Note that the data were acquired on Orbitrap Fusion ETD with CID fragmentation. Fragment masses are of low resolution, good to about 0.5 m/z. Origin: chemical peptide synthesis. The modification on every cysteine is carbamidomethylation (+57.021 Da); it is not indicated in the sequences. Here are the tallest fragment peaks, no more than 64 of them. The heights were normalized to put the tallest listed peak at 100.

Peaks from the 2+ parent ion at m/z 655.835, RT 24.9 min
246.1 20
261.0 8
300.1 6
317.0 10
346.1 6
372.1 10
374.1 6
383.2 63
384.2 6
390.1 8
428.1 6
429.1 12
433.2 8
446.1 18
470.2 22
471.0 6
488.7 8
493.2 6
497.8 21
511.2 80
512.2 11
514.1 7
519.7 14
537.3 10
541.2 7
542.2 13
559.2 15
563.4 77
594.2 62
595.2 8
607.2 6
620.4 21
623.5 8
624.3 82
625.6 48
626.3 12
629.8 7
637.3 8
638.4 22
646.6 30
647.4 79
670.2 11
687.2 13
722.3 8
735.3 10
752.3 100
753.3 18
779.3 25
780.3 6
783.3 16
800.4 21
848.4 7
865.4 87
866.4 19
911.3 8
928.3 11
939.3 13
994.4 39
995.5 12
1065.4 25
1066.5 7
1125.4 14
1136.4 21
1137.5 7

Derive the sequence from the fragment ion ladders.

From precursor m/z 655.835 and charge 2+, the neutral mass comes to 1309.655 Da.

The y-ion series, read from the C-terminus, with a start of 19.018 (water plus a proton):
y2 246.1: +227.1 = possibly A + R, or K/Q + V, or L/I + N (order not shown)
y3 383.2: +137.1 = H
y4 511.2: +128.0 = K/Q
y5 624.3: +113.1 = L/I
y6 752.3: +128.0 = K/Q
y7 865.4: +113.1 = L/I
y8 994.4: +129.0 = E
y9 1125.4: +131.0 = M
How far from the last y ion to MH+? 185.3 = possibly A + N, or G + K/Q (order not shown)

b ions, from the N-terminus, starting at a proton (1.007):
b? 317.0: +316.0 = possibly C(+57.02) + R (order not shown)
b? 446.1: +129.1 = E
b? 559.2: +113.1 = L/I
b? 687.2: +128.0 = K/Q
b? 800.4: +113.2 = L/I
b? 928.3: +127.9 = K/Q
b? 1065.4: +137.1 = H
b? 1136.4: +71.0 = A
The gap from the last b ion to the whole peptide (MH+, less water) is 156.3, which corresponds to R

Result: [185.3 Da]MEL(K/Q)L(K/Q)HAR, incomplete where a mass is shown. I and L are not distinguished.

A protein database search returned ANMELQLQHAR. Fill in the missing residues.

- AN: calculated 185.080, observed 185.3
The peptide's calculated mass is 1309.656 Da.

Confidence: confident, 99%
What each peak is: y(2) at 246.1, b(3)-NH3 at 300.1, b(3) at 317.0, y(3) at 383.2, y(3) M+1 at 384.2, b(4)-H2O at 428.1, b(4)-NH3 at 429.1, y(7)++ at 433.2, b(4) at 446.1, y(4)-H2O at 493.2, y(8)++ at 497.8, y(4) at 511.2, y(4) M+1 at 512.2, b(5)-H2O at 541.2, b(5)-NH3 at 542.2, b(5) at 559.2, y(9)++ at 563.4, y(5)-NH3 at 607.2, y(10)++ at 620.4, y(5) at 624.3, parent-H2O++ at 646.6, b(6)-NH3 at 670.2, b(6) at 687.2, y(6)-NH3 at 735.3, y(6) at 752.3, y(6) M+1 at 753.3, b(7)-NH3 at 783.3, b(7) at 800.4, y(7)-NH3 at 848.4, y(7) at 865.4, y(7) M+1 at 866.4, b(8)-NH3 at 911.3, b(8) at 928.3, y(8) at 994.4, y(8) M+1 at 995.5, b(9) at 1065.4, b(9) M+1 at 1066.5, y(9) at 1125.4, b(10) at 1136.4, b(10) M+1 at 1137.5